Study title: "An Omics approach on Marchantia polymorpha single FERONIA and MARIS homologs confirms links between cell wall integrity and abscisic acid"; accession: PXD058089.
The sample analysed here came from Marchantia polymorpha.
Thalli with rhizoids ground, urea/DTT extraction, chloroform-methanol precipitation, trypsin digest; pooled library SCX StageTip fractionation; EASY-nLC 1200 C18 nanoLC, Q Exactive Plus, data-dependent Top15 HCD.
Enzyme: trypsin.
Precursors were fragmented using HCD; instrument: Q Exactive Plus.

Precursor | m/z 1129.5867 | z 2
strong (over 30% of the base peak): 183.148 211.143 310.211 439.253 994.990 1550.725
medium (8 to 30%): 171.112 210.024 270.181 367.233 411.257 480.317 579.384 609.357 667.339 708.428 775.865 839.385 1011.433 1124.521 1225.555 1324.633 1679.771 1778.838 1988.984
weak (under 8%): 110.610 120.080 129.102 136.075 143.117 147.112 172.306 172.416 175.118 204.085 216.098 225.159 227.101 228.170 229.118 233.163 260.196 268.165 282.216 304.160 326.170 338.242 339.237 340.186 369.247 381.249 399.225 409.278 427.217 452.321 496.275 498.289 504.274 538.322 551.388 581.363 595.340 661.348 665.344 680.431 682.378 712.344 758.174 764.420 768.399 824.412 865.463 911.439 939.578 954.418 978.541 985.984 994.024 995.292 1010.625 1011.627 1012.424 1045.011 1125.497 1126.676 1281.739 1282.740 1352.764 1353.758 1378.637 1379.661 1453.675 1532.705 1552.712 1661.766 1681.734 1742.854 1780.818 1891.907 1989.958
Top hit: GLVPIVEPEVTLGDGDYSIER, 0.99
Chemical formula: C100H160N24O35
Monoisotopic mass: 2257.1478 Da
Precursor mass error: +4.9 ppm
Share of listed intensity explained: 73%
Bond coverage: 17 of 20
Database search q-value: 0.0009
From protein: Fructose-bisphosphate aldolase (AXG93_684s1190, A0A176W6T7)
Organism: Marchantia polymorpha
Peptide ends: one end was not made by the enzyme
Ions assigned:
ion	m/z
y1	175.118
y2	304.160
y4	504.274
y5	667.339
y7	839.385
y8	954.418
y9	1011.433
y10	1124.521
y11	1225.555
y12	1324.633
y13	1453.675
y14	1550.725
y14++	775.865
y15	1679.771
y16	1778.838
y17	1891.907
y18	1988.984
y18++	994.990
b2	171.112
b3	270.181
b4	367.233
b5	480.317
b6	579.384
b7	708.428
y14-H2O	1532.705
y15-H2O	1661.766
y18-H2O++	985.984
a2	143.117
a4	339.237
a5	452.321
a6	551.388
a7	680.431
int(PI-CO)	183.148
int(PI)	211.143
int(EP)	227.101
int(VE)	229.118
int(LVP)	310.211
int(VEP)	326.170
int(VPIV)	409.278
int(PEVT)	427.217
int(PIVE)	439.253
int(PIVEPE)	665.344
Y immonium	136.075